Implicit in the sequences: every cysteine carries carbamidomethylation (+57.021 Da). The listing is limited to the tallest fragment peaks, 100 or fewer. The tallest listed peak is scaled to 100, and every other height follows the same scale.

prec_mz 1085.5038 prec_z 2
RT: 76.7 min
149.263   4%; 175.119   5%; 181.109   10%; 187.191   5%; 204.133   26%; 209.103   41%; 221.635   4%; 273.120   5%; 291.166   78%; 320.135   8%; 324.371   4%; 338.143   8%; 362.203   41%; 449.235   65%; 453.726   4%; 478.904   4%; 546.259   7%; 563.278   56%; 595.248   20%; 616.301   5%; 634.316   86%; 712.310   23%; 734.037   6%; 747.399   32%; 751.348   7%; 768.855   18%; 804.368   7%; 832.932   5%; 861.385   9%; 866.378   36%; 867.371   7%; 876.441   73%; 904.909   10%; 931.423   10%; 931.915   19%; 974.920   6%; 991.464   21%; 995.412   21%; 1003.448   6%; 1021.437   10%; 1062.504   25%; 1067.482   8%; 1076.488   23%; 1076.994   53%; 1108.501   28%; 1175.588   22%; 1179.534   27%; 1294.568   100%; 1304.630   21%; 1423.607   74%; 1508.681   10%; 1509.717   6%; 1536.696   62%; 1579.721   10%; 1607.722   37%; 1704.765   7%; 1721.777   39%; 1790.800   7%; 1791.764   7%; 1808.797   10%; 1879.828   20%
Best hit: HAEQERDELADEIANSASGK - near certain, 99%
PTMs: none; Mass error: -0.2 ppm; Share of listed intensity explained: 93%; Bond coverage: 16 of 19; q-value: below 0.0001; Observed mass: 2168.993 Da; Order not shown by the fragments: H1-A2, Q4-E5, G19-K20
Assignments:
mz,ion
1294.568,b11
634.316,y7
291.166,y3
1423.607,b12
876.441,y9
449.235,y5
1536.696,b13
563.278,y6
1076.994,precursor-NH3^2
362.203,y4
209.103,b2
1721.777,b15
1607.722,b14
866.378,b7
747.399,y8
1108.501,b9
1179.534,b10
204.133,y2
1062.504,y11
1076.488,precursor-H2O^2
712.310,b12^2
1175.588,y12
991.464,y10
995.412,b8
1304.630,y13
1879.828,b17
595.248,b5
931.915,b17-NH3^2
768.855,b13^2
181.109,a2
931.423,b17-H2O^2
1808.797,b16
904.909,b16^2
861.385,b15^2
338.143,b3
320.135,b3-H2O
804.368,b14^2
1704.765,b15-NH3
546.259,y6-NH3
1791.764,b16-NH3
751.348,b6
1790.800,b16-H2O
974.920,b18-H2O^2
1003.448,b19-H2O^2
616.301,y7-H2O
273.120,int. ANS

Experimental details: Material from Mus musculus was analysed. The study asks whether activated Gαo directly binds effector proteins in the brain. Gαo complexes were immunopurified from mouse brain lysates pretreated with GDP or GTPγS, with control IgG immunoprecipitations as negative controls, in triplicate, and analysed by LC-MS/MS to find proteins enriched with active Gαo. Experimental condition: material: whole brain lysate immunoprecipitate; treatment: anti-Gαo IP, GDP; dose: 100 µM nucleotide; extract: gel plug in-gel tryptic digest. The digesting enzyme was trypsin. Acquisition: HCD on Q Exactive Plus.